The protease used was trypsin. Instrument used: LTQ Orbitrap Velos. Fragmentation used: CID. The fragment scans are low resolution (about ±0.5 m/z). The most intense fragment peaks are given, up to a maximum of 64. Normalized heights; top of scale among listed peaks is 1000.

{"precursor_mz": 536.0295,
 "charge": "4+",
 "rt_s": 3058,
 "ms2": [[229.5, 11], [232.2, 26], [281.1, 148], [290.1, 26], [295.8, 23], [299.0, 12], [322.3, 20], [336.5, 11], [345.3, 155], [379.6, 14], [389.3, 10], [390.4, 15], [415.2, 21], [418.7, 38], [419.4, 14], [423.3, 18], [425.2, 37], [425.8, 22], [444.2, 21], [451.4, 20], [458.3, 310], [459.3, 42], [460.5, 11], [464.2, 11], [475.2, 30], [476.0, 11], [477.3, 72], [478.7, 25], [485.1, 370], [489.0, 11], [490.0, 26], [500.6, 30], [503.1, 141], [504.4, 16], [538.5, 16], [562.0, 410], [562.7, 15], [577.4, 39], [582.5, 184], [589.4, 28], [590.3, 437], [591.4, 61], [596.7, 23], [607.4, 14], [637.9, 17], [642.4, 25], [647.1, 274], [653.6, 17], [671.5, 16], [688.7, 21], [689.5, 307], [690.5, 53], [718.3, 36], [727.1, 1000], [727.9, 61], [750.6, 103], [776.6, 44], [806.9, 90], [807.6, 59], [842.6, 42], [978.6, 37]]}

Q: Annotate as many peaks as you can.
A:
  232.2 y(2)
  345.3 b(4)(2+)
  418.7 y(8)(2+)
  458.3 y(4)
  477.3 b(2)
  485.1 y(13)(3+)
  582.5 y(11)(2+)
  590.3 b(3)
  591.4 b(3)+i
  596.7 b(8)(2+)
  642.4 y(6)
  647.1 y(12)(2+)
  689.5 b(4)
  690.5 b(4)+i
  727.1 y(13)(2+)
  750.6 b(11)(2+)
  776.6 y(14)(2+)
  806.9 b(12)(2+)
  842.6 b(13)(2+)
  978.6 b(6)

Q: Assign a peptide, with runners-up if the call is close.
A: (+304.21)-GDLVC(+57.02)EVDLGHLAPEGR
P(correct): 0.99

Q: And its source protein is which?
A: 15-oxoprostaglandin 13-reductase (Ptgr3, D4A264, Rattus norvegicus), residues 326 to 342.